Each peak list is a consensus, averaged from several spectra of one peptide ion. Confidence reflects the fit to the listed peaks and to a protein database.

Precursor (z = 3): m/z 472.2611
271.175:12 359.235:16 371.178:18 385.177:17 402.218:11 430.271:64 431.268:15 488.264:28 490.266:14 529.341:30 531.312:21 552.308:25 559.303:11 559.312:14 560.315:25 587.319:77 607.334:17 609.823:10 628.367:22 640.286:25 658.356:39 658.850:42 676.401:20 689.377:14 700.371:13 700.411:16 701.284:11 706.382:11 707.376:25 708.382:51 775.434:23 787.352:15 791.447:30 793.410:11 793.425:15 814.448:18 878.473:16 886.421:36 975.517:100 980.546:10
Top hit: VPDKPSDFVAALR (99%)
Modifications: none | Explained intensity: 51%
Annotated peaks: 975.517 y(9) | 430.271 y(4) | 658.850 y(12)^2 M+1 | 658.356 y(12)^2 | 886.421 b(8) | 791.447 y(7) | 529.341 y(5) | 488.264 y(9)^2 | 640.286 internal PDKPSD | 552.308 y(10)^2 | 676.401 y(6) | 359.235 y(3) | 878.473 y(8) | 431.268 y(4) M+1 | 271.175 y(2)-NH3 | 609.823 y(11)^2

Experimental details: The specimen is from Zea mays. Peptides were fragmented with CID.